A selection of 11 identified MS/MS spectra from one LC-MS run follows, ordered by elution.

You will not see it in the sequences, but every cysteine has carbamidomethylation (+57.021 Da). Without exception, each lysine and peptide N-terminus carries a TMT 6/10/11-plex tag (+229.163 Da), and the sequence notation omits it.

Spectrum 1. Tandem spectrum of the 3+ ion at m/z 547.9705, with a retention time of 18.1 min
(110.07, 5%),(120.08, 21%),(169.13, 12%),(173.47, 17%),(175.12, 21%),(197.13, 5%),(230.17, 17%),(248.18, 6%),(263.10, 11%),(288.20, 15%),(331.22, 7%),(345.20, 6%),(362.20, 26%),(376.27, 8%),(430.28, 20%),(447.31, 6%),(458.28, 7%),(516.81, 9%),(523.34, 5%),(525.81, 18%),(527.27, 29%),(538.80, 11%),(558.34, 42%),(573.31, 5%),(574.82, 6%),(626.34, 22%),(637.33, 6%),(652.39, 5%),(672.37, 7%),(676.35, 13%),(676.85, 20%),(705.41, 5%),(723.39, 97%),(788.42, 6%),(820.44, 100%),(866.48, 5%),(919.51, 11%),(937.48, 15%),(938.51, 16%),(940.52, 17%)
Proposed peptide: TVQFDVPVTNHR
Estimated confidence: high
Modified residues: only the fixed ones
Precursor error: +3.6 ppm
Intensity explained: 69%
Cleavages seen: 9 of 11
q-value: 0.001
Ions assigned: 175.12 = y1+, 527.27 = y4+, 626.34 = y5+, 723.39 = y6+, 362.20 = y6++, 937.48 = y8+, 331.22 = b1+, 430.28 = b2+, 558.34 = b3+, 705.41 = b4+, 820.44 = b5+, 919.51 = b6+, 169.13 = VP-CO internal, 197.13 = VP internal, 263.10 = FD internal, 110.07 = imm. H, 120.08 = imm. F, 230.17 = tag ion

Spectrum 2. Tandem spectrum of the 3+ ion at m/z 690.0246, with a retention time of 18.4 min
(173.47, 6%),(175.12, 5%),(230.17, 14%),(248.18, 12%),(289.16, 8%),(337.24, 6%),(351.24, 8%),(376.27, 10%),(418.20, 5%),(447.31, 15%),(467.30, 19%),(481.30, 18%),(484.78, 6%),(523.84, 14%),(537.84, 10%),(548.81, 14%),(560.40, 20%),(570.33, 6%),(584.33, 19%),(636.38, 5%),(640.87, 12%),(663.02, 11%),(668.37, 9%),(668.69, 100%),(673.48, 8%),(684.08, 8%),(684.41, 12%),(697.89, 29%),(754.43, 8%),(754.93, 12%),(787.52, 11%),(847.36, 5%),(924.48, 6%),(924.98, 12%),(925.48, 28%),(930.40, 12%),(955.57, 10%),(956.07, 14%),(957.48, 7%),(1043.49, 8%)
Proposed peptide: KNPYIM(+15.99)NWEENR
Estimated confidence: high
Modified residues: oxidation on M6
Precursor error: -4.5 ppm
Intensity explained: 37%
Cleavages seen: 7 of 11
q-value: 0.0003
Ions assigned: 175.12 = y1+, 289.16 = y2+, 418.20 = y3+, 847.36 = y6+, 351.24 = b2++, 481.30 = b4++, 537.84 = b5++, 930.40 = y7-CH4SO+, 1043.49 = y8-CH4SO+, 673.48 = a2+, 668.69 = precursor-CH4SO+++, 230.17 = tag ion

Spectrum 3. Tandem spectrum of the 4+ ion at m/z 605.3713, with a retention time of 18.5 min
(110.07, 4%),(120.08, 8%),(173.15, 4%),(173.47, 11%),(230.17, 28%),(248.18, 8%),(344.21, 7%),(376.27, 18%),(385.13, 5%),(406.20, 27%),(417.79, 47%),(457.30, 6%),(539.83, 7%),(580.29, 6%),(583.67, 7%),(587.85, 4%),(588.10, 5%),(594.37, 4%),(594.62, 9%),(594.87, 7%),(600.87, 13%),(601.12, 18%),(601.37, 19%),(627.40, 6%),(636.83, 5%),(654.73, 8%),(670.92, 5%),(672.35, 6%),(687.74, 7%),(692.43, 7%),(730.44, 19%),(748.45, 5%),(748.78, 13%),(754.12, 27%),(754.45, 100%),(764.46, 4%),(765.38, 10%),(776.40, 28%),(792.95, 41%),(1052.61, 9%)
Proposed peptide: NLGLLNKEEDTKK
Estimated confidence: very high
Modified residues: only the fixed ones
Precursor error: -4.3 ppm
Intensity explained: 40%
Cleavages seen: 6 of 12
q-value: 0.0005
Ions assigned: 376.27 = y1+, 417.79 = y3++, 539.83 = y5++, 654.73 = y11+++, 692.43 = y12+++, 344.21 = b1+, 457.30 = b2+, 627.40 = b4+, 670.92 = b8++, 792.95 = b10++, 600.87 = precursor-H2O++++, 601.12 = precursor-NH3++++, 230.17 = tag ion, 601.37 = precursor-NH3++++ isotope

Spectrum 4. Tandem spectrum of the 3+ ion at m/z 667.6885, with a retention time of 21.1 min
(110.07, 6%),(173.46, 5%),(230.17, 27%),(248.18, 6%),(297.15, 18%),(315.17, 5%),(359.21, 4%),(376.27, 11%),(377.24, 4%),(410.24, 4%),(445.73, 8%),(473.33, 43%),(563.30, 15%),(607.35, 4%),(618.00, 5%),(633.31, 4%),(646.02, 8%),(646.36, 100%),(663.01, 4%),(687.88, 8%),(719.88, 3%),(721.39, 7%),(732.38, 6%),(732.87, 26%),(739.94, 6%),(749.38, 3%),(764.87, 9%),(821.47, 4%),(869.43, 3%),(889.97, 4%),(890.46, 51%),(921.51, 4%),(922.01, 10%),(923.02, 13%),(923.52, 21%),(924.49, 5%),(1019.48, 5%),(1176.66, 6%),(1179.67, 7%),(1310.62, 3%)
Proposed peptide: FADWM(+15.99)CKDPK
Estimated confidence: very high
Modified residues: oxidation on M5
Precursor error: -1.6 ppm
Intensity explained: 47%
Cleavages seen: 5 of 9
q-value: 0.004
Ions assigned: 376.27 = y1+, 473.33 = y2+, 719.88 = y7++, 377.24 = b1+, 563.30 = b3+, 749.38 = b4+, 764.87 = b8++, 687.88 = y7-CH4SO++, 721.39 = a4+, 646.36 = precursor-CH4SO+++, 230.17 = tag ion

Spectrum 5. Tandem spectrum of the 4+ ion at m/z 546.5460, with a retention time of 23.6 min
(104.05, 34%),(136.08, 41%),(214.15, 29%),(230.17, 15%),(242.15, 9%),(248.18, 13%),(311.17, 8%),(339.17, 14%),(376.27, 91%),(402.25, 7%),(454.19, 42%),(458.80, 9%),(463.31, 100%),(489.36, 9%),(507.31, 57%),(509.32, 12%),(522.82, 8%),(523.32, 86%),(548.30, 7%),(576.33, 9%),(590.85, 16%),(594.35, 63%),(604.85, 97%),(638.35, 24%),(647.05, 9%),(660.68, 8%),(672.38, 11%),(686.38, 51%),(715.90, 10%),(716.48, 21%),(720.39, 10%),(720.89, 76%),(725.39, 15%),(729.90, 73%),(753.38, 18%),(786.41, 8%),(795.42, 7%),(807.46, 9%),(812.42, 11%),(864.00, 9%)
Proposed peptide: KSELEYYSMMSK
Estimated confidence: very high
Modified residues: only the fixed ones
Precursor error: -3.4 ppm
Intensity explained: 69%
Cleavages seen: 9 of 11
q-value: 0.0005
Ions assigned: 376.27 = y1+, 463.31 = y2+, 594.35 = y3+, 725.39 = y4+, 812.42 = y5+, 402.25 = b3++, 458.80 = b4++, 523.32 = b5++, 604.85 = b6++, 686.38 = b7++, 729.90 = b8++, 795.42 = b9++, 576.33 = y3-H2O+, 720.89 = b8-H2O++, 786.41 = b9-H2O++, 104.05 = imm. M, 136.08 = imm. Y, 230.17 = tag ion

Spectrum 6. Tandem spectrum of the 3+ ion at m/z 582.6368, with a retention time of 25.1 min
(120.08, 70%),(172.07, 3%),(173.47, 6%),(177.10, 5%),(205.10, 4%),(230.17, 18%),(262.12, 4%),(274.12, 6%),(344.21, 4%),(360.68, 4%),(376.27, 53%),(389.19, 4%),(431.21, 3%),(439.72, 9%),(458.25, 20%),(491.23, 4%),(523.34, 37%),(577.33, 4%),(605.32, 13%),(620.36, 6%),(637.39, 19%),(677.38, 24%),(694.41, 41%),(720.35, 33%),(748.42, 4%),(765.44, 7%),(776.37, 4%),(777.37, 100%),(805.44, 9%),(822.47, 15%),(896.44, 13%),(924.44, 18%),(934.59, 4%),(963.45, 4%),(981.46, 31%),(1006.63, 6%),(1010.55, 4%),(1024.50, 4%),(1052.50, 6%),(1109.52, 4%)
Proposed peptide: NNFDGFGAGNFK
Estimated confidence: very high
Modified residues: only the fixed ones
Precursor error: -3.0 ppm
Intensity explained: 91%
Cleavages seen: 11 of 11
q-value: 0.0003
Ions assigned: 376.27 = y1+, 523.34 = y2+, 637.39 = y3+, 694.41 = y4+, 765.44 = y5+, 822.47 = y6+, 344.21 = b1+, 458.25 = b2+, 605.32 = b3+, 720.35 = b4+, 777.37 = b5+, 924.44 = b6+, 981.46 = b7+, 1052.50 = b8+, 1109.52 = b9+, 620.36 = y3-NH3+, 677.38 = y4-NH3+, 748.42 = y5-NH3+, 805.44 = y6-NH3+, 963.45 = b7-H2O+, 577.33 = a3+, 896.44 = a6+, 1024.50 = a8+, 172.07 = GN internal, 177.10 = GF-CO internal, 205.10 = GF internal, 262.12 = NF internal, 120.08 = imm. F, 230.17 = tag ion

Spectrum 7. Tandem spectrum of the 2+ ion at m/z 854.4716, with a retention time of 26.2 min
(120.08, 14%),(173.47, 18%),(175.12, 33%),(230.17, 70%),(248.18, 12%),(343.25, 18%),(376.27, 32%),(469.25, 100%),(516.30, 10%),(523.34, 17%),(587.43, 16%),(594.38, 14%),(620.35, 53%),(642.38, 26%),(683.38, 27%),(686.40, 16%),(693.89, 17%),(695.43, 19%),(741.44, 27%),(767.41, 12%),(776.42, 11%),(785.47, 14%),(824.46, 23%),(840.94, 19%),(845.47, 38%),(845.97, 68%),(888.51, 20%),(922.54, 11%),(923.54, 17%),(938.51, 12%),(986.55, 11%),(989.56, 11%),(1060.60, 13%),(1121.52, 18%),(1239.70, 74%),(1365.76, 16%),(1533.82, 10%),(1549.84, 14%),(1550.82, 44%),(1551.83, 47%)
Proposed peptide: KSSSYLDFFR
Estimated confidence: high
Modified residues: only the fixed ones
Precursor error: -6.5 ppm
Intensity explained: 49%
Cleavages seen: 4 of 9
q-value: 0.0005
Ions assigned: 175.12 = y1+, 469.25 = y3+, 1121.52 = y9+, 587.43 = b1+, 1239.70 = b7+, 620.35 = b7++, 693.89 = b8++, 1533.82 = b9+, 845.47 = precursor-H2O++, 845.97 = precursor-NH3++, 120.08 = imm. F, 230.17 = tag ion

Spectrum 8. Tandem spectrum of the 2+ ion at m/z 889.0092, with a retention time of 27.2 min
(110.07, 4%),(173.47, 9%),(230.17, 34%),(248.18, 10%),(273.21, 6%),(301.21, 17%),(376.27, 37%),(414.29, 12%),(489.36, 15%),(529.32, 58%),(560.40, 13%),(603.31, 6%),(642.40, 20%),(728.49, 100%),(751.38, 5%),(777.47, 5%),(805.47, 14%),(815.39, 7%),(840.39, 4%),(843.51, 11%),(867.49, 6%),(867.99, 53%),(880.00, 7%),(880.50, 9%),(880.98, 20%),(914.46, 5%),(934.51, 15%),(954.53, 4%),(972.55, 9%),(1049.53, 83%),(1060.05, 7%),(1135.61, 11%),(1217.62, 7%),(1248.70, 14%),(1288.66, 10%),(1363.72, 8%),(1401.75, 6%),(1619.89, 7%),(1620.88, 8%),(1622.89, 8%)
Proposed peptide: ALDLYEDPAAIK
Estimated confidence: very high
Modified residues: only the fixed ones
Precursor error: -2.1 ppm
Intensity explained: 76%
Cleavages seen: 10 of 11
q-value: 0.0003
Ions assigned: 376.27 = y1+, 489.36 = y2+, 560.40 = y3+, 728.49 = y5+, 843.51 = y6+, 972.55 = y7+, 1135.61 = y8+, 1248.70 = y9+, 1363.72 = y10+, 301.21 = b1+, 414.29 = b2+, 529.32 = b3+, 642.40 = b4+, 805.47 = b5+, 934.51 = b6+, 1049.53 = b7+, 1217.62 = b9+, 1288.66 = b10+, 1401.75 = b11+, 273.21 = a1+, 777.47 = a5+, 880.00 = precursor-H2O++, 880.50 = precursor-NH3++, 230.17 = tag ion

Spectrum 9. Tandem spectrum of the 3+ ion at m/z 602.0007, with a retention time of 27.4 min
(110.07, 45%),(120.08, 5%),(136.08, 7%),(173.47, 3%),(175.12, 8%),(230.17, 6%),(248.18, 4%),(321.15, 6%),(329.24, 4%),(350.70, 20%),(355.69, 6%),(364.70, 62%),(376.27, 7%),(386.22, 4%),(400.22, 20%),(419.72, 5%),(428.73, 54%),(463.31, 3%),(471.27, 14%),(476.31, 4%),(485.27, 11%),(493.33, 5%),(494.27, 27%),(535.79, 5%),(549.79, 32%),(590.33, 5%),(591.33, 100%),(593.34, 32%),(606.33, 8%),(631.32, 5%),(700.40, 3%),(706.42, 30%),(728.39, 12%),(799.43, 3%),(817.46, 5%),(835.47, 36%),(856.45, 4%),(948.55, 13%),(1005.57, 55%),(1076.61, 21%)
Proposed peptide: VFDHAGLELVGVYR
Estimated confidence: very high
Modified residues: only the fixed ones
Precursor error: -4.4 ppm
Intensity explained: 89%
Cleavages seen: 11 of 13
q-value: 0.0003
Ions assigned: 175.12 = y1+, 494.27 = y4+, 593.34 = y5+, 706.42 = y6+, 835.47 = y7+, 948.55 = y8+, 1005.57 = y9+, 1076.61 = y10+, 329.24 = b1+, 476.31 = b2+, 591.33 = b3+, 728.39 = b4+, 364.70 = b4++, 799.43 = b5+, 400.22 = b5++, 856.45 = b6+, 428.73 = b6++, 485.27 = b7++, 549.79 = b8++, 606.33 = b9++, 321.15 = y2-NH3+, 817.46 = y7-H2O+, 355.69 = b4-H2O++, 419.72 = b6-H2O++, 700.40 = a4+, 110.07 = imm. H, 120.08 = imm. F, 136.08 = imm. Y, 230.17 = tag ion

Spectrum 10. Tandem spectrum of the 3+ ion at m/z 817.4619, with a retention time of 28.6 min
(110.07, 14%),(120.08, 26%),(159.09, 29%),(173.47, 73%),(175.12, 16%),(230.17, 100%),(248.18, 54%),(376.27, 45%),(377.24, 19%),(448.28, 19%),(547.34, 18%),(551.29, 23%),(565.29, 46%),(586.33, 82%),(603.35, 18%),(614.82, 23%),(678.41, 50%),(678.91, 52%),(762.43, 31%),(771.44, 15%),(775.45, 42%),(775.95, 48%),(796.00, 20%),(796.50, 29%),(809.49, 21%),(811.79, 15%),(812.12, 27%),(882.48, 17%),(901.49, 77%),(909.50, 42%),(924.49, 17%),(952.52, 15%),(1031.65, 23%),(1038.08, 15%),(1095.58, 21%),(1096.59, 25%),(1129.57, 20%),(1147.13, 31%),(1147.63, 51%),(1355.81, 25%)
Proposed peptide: FAVTNFWPKPENANK
Estimated confidence: very high
Modified residues: only the fixed ones
Precursor error: -3.6 ppm
Intensity explained: 56%
Cleavages seen: 8 of 14
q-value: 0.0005
Ions assigned: 376.27 = y1+, 901.49 = y6+, 1355.81 = y8+, 678.41 = y8++, 771.44 = y9++, 952.52 = y12++, 377.24 = b1+, 448.28 = b2+, 547.34 = b3+, 762.43 = b5+, 909.50 = b6+, 1095.58 = b7+, 775.45 = b9++, 811.79 = precursor-NH3+++, 120.08 = imm. F, 159.09 = imm. W, 230.17 = tag ion, 678.91 = y8++ isotope, 775.95 = b9++ isotope, 812.12 = precursor-NH3+++ isotope, 1096.59 = b7+ isotope

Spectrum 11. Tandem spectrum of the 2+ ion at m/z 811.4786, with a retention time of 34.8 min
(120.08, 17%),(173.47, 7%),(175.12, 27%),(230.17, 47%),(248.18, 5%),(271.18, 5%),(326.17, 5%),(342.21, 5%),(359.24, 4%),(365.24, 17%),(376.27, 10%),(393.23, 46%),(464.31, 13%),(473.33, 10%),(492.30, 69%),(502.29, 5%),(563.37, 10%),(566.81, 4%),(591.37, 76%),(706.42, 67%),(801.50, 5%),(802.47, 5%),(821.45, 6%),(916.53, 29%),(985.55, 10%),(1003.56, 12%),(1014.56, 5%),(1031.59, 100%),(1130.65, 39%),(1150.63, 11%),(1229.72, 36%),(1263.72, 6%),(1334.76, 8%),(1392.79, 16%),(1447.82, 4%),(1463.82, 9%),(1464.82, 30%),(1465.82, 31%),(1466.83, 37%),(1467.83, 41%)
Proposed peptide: YVVPLDSFLALR
Estimated confidence: very high
Modified residues: only the fixed ones
Precursor error: -1.0 ppm
Intensity explained: 77%
Cleavages seen: 10 of 11
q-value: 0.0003
Ions assigned: 175.12 = y1+, 359.24 = y3+, 706.42 = y6+, 821.45 = y7+, 1031.59 = y9+, 1130.65 = y10+, 1229.72 = y11+, 393.23 = b1+, 492.30 = b2+, 591.37 = b3+, 801.50 = b5+, 916.53 = b6+, 1003.56 = b7+, 1150.63 = b8+, 1263.72 = b9+, 1334.76 = b10+, 271.18 = y2-NH3+, 342.21 = y3-NH3+, 1014.56 = y9-NH3+, 985.55 = b7-H2O+, 365.24 = a1+, 464.31 = a2+, 563.37 = a3+, 802.47 = precursor-H2O++, 326.17 = PLD internal, 120.08 = imm. F, 230.17 = tag ion

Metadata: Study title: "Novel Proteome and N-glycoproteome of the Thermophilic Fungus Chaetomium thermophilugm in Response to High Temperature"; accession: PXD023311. Material from Thermochaetoides thermophila was analysed. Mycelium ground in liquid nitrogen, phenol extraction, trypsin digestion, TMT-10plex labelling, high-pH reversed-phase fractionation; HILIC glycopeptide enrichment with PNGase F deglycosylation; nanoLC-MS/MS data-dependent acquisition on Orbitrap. The sample: strain: CGMCC 3.17990; material: mycelium; medium: CCM medium; time: 3 days growth; temperature: 30, 50 and 55 °C mixed in one TMT set; fraction: 11. The enzyme used for digestion was trypsin. Setup: Q Exactive Plus, HCD.